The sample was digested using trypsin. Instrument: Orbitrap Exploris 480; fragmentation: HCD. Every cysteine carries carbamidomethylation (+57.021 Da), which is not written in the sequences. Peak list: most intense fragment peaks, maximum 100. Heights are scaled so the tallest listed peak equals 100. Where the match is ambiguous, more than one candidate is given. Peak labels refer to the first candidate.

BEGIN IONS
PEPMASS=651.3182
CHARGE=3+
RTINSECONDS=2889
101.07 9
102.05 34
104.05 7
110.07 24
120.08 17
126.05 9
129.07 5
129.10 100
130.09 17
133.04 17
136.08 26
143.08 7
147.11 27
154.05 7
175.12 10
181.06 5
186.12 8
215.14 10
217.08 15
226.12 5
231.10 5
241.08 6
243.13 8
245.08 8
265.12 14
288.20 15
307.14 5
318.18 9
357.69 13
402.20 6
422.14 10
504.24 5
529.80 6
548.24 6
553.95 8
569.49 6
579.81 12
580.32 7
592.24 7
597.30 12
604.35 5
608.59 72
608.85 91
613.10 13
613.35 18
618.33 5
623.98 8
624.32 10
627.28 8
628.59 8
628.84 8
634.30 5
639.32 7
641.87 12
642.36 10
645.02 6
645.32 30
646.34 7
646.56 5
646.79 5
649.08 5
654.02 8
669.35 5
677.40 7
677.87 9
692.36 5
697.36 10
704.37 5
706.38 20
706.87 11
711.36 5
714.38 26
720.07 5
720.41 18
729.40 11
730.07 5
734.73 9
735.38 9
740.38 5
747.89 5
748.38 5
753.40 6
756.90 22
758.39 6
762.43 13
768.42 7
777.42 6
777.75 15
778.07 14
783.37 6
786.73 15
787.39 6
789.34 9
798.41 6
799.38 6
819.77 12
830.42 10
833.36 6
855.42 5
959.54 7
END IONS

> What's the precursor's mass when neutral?
The neutral mass is 1950.933 Da, from (m/z − 1.00728) × 3.

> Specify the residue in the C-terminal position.
Lysine (K)

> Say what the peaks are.
147.11	y1 +K
318.18	y4 +GGG
504.24	y6 +AN[+0.9840]
714.38	y8 +PL
357.69	y8++
579.81	y12++
677.87	y14++ +PV
706.38	y15++ +G
756.90	y16++ +T
830.42	y17++ +M[+15.9949]
553.95	y17+++
129.10	y1-H2O
130.09	y1-NH3
186.12	y2-H2O
697.36	y8-NH3
669.35	y14-NH3++
747.89	y16-H2O++
748.38	y16-NH3++
422.14	b3-H2O
102.05	a1
265.12	a2
645.32	prec-H2O+++
104.05	immonium M
110.07	immonium H
136.08	immonium Y

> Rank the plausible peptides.
EYM[+15.9949]TGPVHGIHPLAN[+0.9840]GGGK
ID confidence: 0.95
Alternative assignments: nothing close